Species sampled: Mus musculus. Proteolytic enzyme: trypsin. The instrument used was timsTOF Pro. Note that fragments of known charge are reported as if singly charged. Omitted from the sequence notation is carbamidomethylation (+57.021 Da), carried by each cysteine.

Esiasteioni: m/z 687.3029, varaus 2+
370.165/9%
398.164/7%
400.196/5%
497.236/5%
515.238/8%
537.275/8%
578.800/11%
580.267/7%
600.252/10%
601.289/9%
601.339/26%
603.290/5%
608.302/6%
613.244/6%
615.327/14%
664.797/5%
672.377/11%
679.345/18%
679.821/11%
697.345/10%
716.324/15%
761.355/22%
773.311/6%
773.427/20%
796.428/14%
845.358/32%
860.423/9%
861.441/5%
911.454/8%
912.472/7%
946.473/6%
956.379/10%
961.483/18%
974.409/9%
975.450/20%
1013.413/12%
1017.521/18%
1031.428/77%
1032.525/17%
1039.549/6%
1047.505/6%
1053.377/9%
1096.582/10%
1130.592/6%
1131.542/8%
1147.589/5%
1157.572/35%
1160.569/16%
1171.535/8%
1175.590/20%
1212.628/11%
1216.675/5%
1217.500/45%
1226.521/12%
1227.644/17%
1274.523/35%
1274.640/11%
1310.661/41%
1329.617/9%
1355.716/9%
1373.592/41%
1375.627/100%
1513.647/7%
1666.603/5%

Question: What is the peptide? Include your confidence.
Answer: VGWGEEDSEHTK
Match confidence: almost certain, 99%

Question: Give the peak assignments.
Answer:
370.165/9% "?"
398.164/7% "?"
400.196/5% "b4"
497.236/5% "y4-17"
515.238/8% "?"
537.275/8% "?"
578.800/11% "?"
580.267/7% "?"
600.252/10% "y10-18^2"
601.289/9% "y5"
601.339/26% "?"
603.290/5% "?"
608.302/6% "?"
613.244/6% "?"
615.327/14% "?"
664.797/5% "?"
672.377/11% "?"
679.345/18% "?"
679.821/11% "?"
697.345/10% "?"
716.324/15% "y6"
761.355/22% "?"
773.311/6% "b7"
773.427/20% "?"
796.428/14% "?"
845.358/32% "y7"
860.423/9% "?"
861.441/5% "?"
911.454/8% "?"
912.472/7% "?"
946.473/6% "?"
956.379/10% "y8-18"
961.483/18% "?"
974.409/9% "y8"
975.450/20% "?"
1013.413/12% "y9-18"
1017.521/18% "?"
1031.428/77% "y9"
1032.525/17% "?"
1039.549/6% "?"
1047.505/6% "?"
1053.377/9% "?"
1096.582/10% "?"
1130.592/6% "?"
1131.542/8% "?"
1147.589/5% "?"
1157.572/35% "?"
1160.569/16% "?"
1171.535/8% "?"
1175.590/20% "?"
1212.628/11% "?"
1216.675/5% "?"
1217.500/45% "y10"
1226.521/12% "?"
1227.644/17% "?"
1274.523/35% "y11"
1274.640/11% "?"
1310.661/41% "?"
1329.617/9% "?"
1355.716/9% "?"
1373.592/41% "parent"
1375.627/100% "?"
1513.647/7% "?"
1666.603/5% "?"

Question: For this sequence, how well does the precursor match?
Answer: The mass error is +1.3 ppm, as the calculated m/z is 687.3020.

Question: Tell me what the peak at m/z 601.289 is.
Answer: m/z: 601.289 | Ion: y5 | Description: the last 5 residues (SEHTK), charge 1+

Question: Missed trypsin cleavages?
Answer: There are none.